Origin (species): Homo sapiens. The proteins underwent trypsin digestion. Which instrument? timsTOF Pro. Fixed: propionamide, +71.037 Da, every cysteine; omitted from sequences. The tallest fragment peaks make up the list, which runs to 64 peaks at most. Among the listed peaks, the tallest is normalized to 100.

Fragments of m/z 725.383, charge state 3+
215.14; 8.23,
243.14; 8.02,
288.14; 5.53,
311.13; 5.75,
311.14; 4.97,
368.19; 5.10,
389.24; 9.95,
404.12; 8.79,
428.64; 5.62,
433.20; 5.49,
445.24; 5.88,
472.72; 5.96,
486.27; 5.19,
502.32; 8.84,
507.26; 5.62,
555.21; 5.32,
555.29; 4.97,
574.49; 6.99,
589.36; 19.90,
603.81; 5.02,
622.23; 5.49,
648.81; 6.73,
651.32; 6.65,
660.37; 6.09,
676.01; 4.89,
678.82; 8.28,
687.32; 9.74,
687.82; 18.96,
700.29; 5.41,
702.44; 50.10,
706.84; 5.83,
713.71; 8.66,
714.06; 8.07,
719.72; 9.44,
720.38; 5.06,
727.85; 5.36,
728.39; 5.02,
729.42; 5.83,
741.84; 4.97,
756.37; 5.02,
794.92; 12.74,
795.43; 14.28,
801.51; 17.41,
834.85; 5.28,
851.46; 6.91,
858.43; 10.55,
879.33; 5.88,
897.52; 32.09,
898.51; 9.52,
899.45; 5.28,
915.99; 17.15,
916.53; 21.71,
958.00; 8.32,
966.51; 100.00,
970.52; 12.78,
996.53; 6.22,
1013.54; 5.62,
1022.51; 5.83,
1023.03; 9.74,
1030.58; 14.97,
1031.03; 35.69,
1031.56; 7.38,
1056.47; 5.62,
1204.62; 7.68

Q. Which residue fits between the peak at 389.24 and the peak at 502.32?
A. A difference of 113.08 is observed; it matches leucine or isoleucine (L/I), residue mass 113.08.

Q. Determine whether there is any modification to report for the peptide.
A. Nope.

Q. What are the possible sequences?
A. {"IETELRDICNDVLSLLEK": "99%"}

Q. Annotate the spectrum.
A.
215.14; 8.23 a2,
243.14; 8.02 b2,
288.14; 5.53 ?,
311.13; 5.75 ?,
311.14; 4.97 ?,
368.19; 5.10 ?,
389.24; 9.95 y3,
404.12; 8.79 internal CND,
428.64; 5.62 ?,
433.20; 5.49 ?,
445.24; 5.88 ?,
472.72; 5.96 ?,
486.27; 5.19 ?,
502.32; 8.84 y4,
507.26; 5.62 ?,
555.21; 5.32 ?,
555.29; 4.97 ?,
574.49; 6.99 ?,
589.36; 19.90 y5,
603.81; 5.02 ?,
622.23; 5.49 ?,
648.81; 6.73 ?,
651.32; 6.65 ?,
660.37; 6.09 ?,
676.01; 4.89 ?,
678.82; 8.28 ?,
687.32; 9.74 b11++,
687.82; 18.96 ?,
700.29; 5.41 ?,
702.44; 50.10 y6,
706.84; 5.83 ?,
713.71; 8.66 ?,
714.06; 8.07 ?,
719.72; 9.44 prec-NH3+++,
720.38; 5.06 ?,
727.85; 5.36 b12-H2O++,
728.39; 5.02 ?,
729.42; 5.83 ?,
741.84; 4.97 ?,
756.37; 5.02 ?,
794.92; 12.74 y13++,
795.43; 14.28 ?,
801.51; 17.41 y7,
834.85; 5.28 ?,
851.46; 6.91 y14++,
858.43; 10.55 ?,
879.33; 5.88 ?,
897.52; 32.09 ?,
898.51; 9.52 ?,
899.45; 5.28 ?,
915.99; 17.15 y15++,
916.53; 21.71 y8,
958.00; 8.32 y16-NH3++,
966.51; 100.00 y16++,
970.52; 12.78 b8,
996.53; 6.22 ?,
1013.54; 5.62 y9-NH3,
1022.51; 5.83 y17-NH3++,
1023.03; 9.74 ?,
1030.58; 14.97 y9,
1031.03; 35.69 y17++,
1031.56; 7.38 ?,
1056.47; 5.62 ?,
1204.62; 7.68 y10

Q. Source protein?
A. 14-3-3 protein zeta/delta (YWHAZ, P63104), residues 86 to 103.

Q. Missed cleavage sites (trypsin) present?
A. After R6; 1 in total.